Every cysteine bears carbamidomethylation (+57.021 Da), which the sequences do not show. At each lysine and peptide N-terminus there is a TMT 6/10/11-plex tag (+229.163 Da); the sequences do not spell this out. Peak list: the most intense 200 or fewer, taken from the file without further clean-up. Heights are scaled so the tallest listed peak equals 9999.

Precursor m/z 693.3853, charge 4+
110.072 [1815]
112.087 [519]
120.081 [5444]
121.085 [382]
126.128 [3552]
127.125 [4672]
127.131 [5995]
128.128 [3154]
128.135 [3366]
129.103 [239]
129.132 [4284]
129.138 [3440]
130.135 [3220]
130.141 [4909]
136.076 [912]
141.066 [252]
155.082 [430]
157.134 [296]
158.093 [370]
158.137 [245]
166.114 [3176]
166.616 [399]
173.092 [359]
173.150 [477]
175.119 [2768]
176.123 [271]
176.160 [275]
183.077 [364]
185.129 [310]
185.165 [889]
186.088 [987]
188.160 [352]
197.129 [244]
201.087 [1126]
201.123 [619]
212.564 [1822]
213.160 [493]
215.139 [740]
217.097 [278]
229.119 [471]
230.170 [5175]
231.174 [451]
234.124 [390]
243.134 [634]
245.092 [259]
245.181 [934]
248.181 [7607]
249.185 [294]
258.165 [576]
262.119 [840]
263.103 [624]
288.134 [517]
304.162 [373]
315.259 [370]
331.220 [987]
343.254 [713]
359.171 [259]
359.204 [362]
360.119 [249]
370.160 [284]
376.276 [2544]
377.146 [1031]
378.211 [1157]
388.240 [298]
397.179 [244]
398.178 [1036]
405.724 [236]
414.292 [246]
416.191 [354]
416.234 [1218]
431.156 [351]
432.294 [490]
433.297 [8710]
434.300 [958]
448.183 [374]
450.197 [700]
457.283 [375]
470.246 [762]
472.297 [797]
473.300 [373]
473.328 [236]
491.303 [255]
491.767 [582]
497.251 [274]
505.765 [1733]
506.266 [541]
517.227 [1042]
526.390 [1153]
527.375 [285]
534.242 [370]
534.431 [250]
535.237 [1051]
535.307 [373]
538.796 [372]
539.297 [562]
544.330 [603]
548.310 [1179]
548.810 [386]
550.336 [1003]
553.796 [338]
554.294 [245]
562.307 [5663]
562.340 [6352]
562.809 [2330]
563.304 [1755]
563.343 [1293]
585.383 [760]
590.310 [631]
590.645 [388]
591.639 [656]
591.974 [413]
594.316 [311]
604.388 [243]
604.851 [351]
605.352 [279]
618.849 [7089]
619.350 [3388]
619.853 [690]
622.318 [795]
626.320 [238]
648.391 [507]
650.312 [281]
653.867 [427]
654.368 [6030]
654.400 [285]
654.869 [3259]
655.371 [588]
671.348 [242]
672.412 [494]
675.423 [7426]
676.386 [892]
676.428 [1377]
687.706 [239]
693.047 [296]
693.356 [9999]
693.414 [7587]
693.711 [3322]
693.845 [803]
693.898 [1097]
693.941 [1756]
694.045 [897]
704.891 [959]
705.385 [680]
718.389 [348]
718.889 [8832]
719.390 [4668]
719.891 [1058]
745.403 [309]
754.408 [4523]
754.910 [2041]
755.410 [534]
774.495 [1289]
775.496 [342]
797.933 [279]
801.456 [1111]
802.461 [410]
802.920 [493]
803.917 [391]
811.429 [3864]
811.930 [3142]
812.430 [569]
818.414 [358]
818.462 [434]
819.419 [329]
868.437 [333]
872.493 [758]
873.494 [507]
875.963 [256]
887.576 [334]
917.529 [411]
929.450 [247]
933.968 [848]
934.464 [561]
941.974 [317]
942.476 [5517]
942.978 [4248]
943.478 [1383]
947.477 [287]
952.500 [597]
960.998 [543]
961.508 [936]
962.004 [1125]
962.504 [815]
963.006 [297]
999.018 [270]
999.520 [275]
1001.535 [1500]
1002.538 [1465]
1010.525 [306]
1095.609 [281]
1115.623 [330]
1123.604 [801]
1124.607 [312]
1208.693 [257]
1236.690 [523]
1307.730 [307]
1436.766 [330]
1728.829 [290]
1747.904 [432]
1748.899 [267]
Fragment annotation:
| m/z | ion |
|---|---|
| 376.276 | y1 +K |
| 433.297 | y2 +G |
| 562.340 | y3 +E |
| 675.423 | y4 +L |
| 774.495 | y5 +V |
| 887.576 | y6 +L |
| 331.220 | b1 +T |
| 405.724 | b5^2+ |
| 470.246 | b6^2+ +E |
| 1010.525 | b7 +A |
| 505.765 | b7^2+ |
| 1123.604 | b8 +L |
| 562.307 | b8^2+ |
| 1236.690 | b9 +L |
| 618.849 | b9^2+ |
| 1307.730 | b10 +A |
| 654.368 | b10^2+ |
| 1436.766 | b11 +E |
| 718.889 | b11^2+ |
| 754.408 | b12^2+ +A |
| 811.429 | b13^2+ +N |
| 590.310 | b14^3+ +F |
| 942.476 | b15^2+ +D |
| 999.018 | b16^2+ +L |
| 544.330 | y3-H2O |
| 872.493 | y14-NH3^2+ |
| 497.251 | b7-NH3^2+ |
| 553.796 | b8-NH3^2+ |
| 745.403 | b12-H2O^2+ |
| 802.920 | b13-NH3^2+ |
| 875.963 | b14-H2O^2+ |
| 933.968 | b15-NH3^2+ |
| 1095.609 | a8 |
| 1208.693 | a9 |
| 157.134 | int AL-CO |
| 158.093 | int AN-CO |
| 173.092 | int EA-CO |
| 183.077 | int EA-H2O |
| 185.129 | int AL |
| 185.165 | int LV-CO |
| 186.088 | int AN |
| 201.087 | int EA |
| 201.123 | int DL-CO |
| 213.160 | int LV |
| 215.139 | int LE-CO |
| 229.119 | int DL |
| 234.124 | int NF-CO |
| 243.134 | int LE |
| 262.119 | int NF |
| 263.103 | int FD |
| 377.146 | int NFD |
| 448.183 | int ANFD |
| 110.072 | immonium H |
| 112.087 | immonium R-NH3 |
| 120.081 | immonium F |
| 230.170 | intact tag |
| 126.128 | reporter ion |
| 127.125 | reporter ion |
| 127.131 | reporter ion |
| 128.128 | reporter ion |
| 128.135 | reporter ion |
| 129.132 | reporter ion |
| 129.138 | reporter ion |
| 130.135 | reporter ion |
| 130.141 | reporter ion |
| 121.085 | immonium F M+1 |
| 231.174 | intact tag M+1 |
| 434.300 | y2 M+1 |
| 506.266 | b7^2+ M+1 |
| 554.294 | b8-NH3^2+ M+1 |
| 562.809 | b8^2+ M+1 |
| 563.343 | y3 M+1 |
| 590.645 | b14^3+ M+1 |
| 619.350 | b9^2+ M+1 |
| 619.853 | b9^2+ M+2 |
| 654.869 | b10^2+ M+1 |
| 655.371 | b10^2+ M+2 |
| 676.428 | y4 M+1 |
| 719.390 | b11^2+ M+1 |
| 719.891 | b11^2+ M+2 |
| 754.910 | b12^2+ M+1 |
| 755.410 | b12^2+ M+2 |
| 775.496 | y5 M+1 |
| 811.930 | b13^2+ M+1 |
| 812.430 | b13^2+ M+2 |
| 934.464 | b15-NH3^2+ M+1 |
| 942.978 | b15^2+ M+1 |
| 943.478 | b15^2+ M+2 |
| 999.520 | b16^2+ M+1 |
| 1124.607 | b8 M+1 |
Best hit: TRHGEEALLAEANFDLVLEGK (0.99)
Mods: only the fixed ones | Elemental formula: C117[13C]8H202N30[15N]2O38 | Precursor mass error: +1.9 ppm | Explained intensity: 65% | Bonds covered: 17 of 20 | Neutral mass: 2769.512 Da | Residues the ladder does not order: R2-E5

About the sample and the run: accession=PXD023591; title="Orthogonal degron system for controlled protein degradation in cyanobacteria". The specimen is from Synechococcus elongatus PCC 7942 = FACHB-805. Experimental condition: strain: PCC 7942; method: TMT labelling, nanoLC-MS/MS Q Exactive HF-X, HCD DDA; mixed conditions: uninduced, 2 h induced, 4 h induced degron system (3 replicates each). Peptides were produced with trypsin as the protease.